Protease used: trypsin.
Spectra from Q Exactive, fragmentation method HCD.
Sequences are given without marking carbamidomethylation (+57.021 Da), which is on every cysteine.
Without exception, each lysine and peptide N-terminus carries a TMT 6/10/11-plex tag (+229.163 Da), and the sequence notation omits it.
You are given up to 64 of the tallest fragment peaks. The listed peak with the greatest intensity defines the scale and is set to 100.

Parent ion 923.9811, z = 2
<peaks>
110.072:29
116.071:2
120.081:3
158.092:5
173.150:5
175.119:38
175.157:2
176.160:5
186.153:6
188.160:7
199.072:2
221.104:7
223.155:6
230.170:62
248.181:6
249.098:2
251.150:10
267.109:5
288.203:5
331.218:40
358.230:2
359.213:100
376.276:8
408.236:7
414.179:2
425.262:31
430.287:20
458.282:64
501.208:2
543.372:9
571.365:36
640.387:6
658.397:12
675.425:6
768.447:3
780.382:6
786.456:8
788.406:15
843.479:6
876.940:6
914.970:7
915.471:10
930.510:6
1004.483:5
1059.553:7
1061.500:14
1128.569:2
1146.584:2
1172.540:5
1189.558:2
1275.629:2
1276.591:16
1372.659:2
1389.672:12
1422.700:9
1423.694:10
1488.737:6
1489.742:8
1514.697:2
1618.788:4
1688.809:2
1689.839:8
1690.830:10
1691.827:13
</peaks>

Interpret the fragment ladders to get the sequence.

A precursor at m/z 923.9811 with charge 2+ means a neutral mass of 1845.948 Da.

y fragments, read from the C-terminus, starting with one water and one proton (19.018):
y1 175.119: +156.101 = R
y2 288.203: +113.084 = L/I
y3 425.262: +137.059 = H
y(n) 788.406: +363.144 = a gap (residues unknown)
y(n) 1004.483: +216.077 = a gap, perhaps D + T, or E + S
y(n) 1061.500: +57.017 = G
y(n) 1189.558: +128.058 = Q
y(n) 1276.591: +87.033 = S
y(n) 1389.672: +113.081 = L/I
y(n) 1488.737: +99.065 = V
Mass difference, last y ion to MH+: 358.22 = E with the terminal +229.16

b ions read from the N-terminal end; the starting point is a proton (1.007):
b1 359.213: +358.206 = E with the terminal +229.16
b2 458.282: +99.069 = V
b3 571.365: +113.083 = L/I
b4 658.397: +87.032 = S
b5 786.456: +128.059 = Q
b6 843.479: +57.023 = G
b7 930.510: +87.031 = S
b8 1059.553: +129.043 = E
b9 1146.584: +87.031 = S
b11 1422.700: +276.116 = a gap, perhaps E + F
MH+ - H2O - last b ion: 406.24 = a gap (residues unknown)

Result: EVLSQGSES<276.116>HLR, incomplete where a mass is shown. Leu and Ile weigh the same, so both are written L.

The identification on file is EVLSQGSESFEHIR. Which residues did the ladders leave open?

276.116 = FE (calculated 276.111)
The whole peptide comes to 1845.942 Da, against 1845.948 measured.

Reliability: near certain, 99%
Assignments:
* 175.119 = y1
* 288.203 = y2
* 425.262 = y3
* 788.406 = y6
* 1004.483 = y8
* 1061.500 = y9
* 1189.558 = y10
* 1276.591 = y11
* 1389.672 = y12
* 1488.737 = y13
* 359.213 = b1
* 458.282 = b2
* 571.365 = b3
* 658.397 = b4
* 786.456 = b5
* 843.479 = b6
* 930.510 = b7
* 1059.553 = b8
* 1146.584 = b9
* 1422.700 = b11
* 780.382 = b12(2+)
* 158.092 = y1-NH3
* 408.236 = y3-NH3
* 1172.540 = y10-NH3
* 1372.659 = y12-NH3
* 640.387 = b4-H2O
* 768.447 = b5-H2O
* 1128.569 = b9-H2O
* 331.218 = a1
* 430.287 = a2
* 543.372 = a3
* 914.970 = prec-H2O(2+)
* 915.471 = prec-NH3(2+)
* 223.155 = int(HI-CO)
* 249.098 = int(EH-H2O)
* 251.150 = int(HI)
* 267.109 = int(EH)
* 414.179 = int(FEH)
* 501.208 = int(SFEH)
* 110.072 = immonium H
* 120.081 = immonium F
* 230.170 = cleaved tag
* 1423.694 = b11 M+1
* 1489.742 = y13 M+1